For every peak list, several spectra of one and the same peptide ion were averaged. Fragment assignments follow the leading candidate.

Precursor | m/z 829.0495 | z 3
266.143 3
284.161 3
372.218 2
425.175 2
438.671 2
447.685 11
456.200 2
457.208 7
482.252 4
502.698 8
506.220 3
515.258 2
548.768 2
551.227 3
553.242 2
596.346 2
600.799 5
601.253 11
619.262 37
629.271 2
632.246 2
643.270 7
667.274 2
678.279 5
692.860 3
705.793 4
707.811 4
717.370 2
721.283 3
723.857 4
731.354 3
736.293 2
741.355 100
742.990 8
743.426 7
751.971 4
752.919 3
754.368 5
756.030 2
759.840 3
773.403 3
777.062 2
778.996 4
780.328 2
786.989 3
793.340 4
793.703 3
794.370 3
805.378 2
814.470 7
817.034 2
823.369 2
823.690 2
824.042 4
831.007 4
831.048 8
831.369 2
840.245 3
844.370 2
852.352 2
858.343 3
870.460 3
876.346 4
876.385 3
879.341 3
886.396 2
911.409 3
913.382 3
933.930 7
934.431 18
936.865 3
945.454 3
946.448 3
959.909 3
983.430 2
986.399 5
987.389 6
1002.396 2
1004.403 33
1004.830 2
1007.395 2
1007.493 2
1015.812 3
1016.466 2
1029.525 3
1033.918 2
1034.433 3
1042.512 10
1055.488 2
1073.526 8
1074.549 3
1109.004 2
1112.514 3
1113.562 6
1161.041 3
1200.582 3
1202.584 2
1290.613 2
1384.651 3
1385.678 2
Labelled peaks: 482.252 (y4) | 870.460 (y7 +QFL) | 1042.512 (y9 +GD) | 1113.562 (y10 +A) | 1200.582 (y11 +S) | 600.799 (y11^2+) | 1384.651 (y13 +PS) | 741.355 (y14^2+ +P) | 805.378 (y15^2+ +Q) | 933.930 (y17^2+ +PC(cam)) | 284.161 (b3 +PSV) | 456.200 (b5 +N(deam)G) | 619.262 (b6 +Y) | 876.346 (b8 +PC(cam)) | 1004.403 (b9 +Q) | 548.768 (y10-17^2+) | 876.385 (y16-18^2+) | 266.143 (b3-18) | 601.253 (b6-18) | 858.343 (b8-18) | 986.399 (b9-18) | 987.389 (b9-17) | 823.369 (parent-17^3+) | 667.274 (internal PC(cam)QPPS) | 823.690 (parent-17^3+ M+1)
Proposed peptide: PSVN(deam)GYPC(cam)QPPSSAGDQFLFSTK
Estimated probability: 99%
Alternative assignments: none close
Calculated mass: 2484.1267 Da; Matched intensity: 49%; Cleavages seen: 11 of 22; Residues the ladder does not order: P1-V3, N4-G5, P7-C8, P11-S12, G15-D16, Q17-L19, F20-K23

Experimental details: Taxon: Zea mays. Fragment ions were generated by CID.